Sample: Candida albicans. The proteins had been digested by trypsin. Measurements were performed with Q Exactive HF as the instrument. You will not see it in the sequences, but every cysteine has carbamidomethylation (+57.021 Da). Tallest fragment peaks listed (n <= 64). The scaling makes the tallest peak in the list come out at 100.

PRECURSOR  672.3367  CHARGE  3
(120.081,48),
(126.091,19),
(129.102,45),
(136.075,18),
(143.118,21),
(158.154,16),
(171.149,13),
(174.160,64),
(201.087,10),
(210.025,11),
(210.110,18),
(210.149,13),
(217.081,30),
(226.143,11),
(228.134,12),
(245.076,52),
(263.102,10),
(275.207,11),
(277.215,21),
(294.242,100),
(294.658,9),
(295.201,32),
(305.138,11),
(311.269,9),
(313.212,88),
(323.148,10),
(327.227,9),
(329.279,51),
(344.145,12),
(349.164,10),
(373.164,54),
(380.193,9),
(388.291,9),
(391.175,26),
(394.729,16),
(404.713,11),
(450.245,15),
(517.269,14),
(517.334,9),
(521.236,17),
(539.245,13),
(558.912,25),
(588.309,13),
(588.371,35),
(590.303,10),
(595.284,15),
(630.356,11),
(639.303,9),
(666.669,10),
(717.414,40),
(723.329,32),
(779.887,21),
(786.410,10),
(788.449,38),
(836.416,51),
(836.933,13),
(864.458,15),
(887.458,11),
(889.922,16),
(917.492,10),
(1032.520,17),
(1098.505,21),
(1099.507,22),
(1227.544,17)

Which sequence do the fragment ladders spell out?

The precursor at m/z 672.3367 with charge 3+ has a neutral mass of 2013.988 Da.

Beginning at water plus a proton (19.018), read the y ions from the C-terminus:
y2 275.207: +256.189 = tentatively K + K
y3 388.291: +113.084 = L/I
y4 517.334: +129.043 = E
y5 588.371: +71.037 = A
y6 717.414: +129.043 = E
y7 788.449: +71.035 = A
y8 917.492: +129.043 = E
y9 1032.520: +115.028 = D
From the end of the y ladder to the whole peptide (MH+): 982.48 = a gap (residues unknown)

Start at 1.007 (a proton) and follow the b series from the N-terminus:
b2 245.076: +244.069 = a gap, perhaps D + E, or M(+15.99) + P
b3 344.145: +99.069 = V
b? 723.329: +379.184 = a gap (residues unknown)
b? 836.416: +113.087 = L/I
b? 1098.505: +262.089 = a gap, perhaps D + F, or M + M
b? 1227.544: +129.039 = E

Between the cleavages of b 836.416 and y 1032.520, by the precursor mass: 147.07 = F

What the steps support is [244.069 Da]V[379.184 Da]LFDEAEAEL[256.189 Da]; they leave the rest open. Each L may be isoleucine.

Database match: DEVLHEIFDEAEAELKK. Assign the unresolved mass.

244.069 Da is DE, whose residues add up to 244.070.
379.184 Da is LHE, whose residues add up to 379.186.
256.189 Da is KK, whose residues add up to 256.190.
Total: 2013.990 Da calculated, 2013.988 Da from the precursor.

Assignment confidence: very high, 99%
Explained peaks: Imm-F at 120.081, y1-H2O at 129.102, a2 at 217.081, b2 at 245.076, y2 at 275.207, b3 at 344.145, internal LHE at 380.193, y3 at 388.291, y7(2+) at 394.729, y8-H2O(2+) at 450.245, y4 at 517.334, y5 at 588.371, y10(2+) at 590.303, y6 at 717.414, b6 at 723.329, y13(2+) at 779.887, y7 at 788.449, b7 at 836.416, y8 at 917.492, y9 at 1032.520, b9 at 1098.505, b9 M+1 at 1099.507, b10 at 1227.544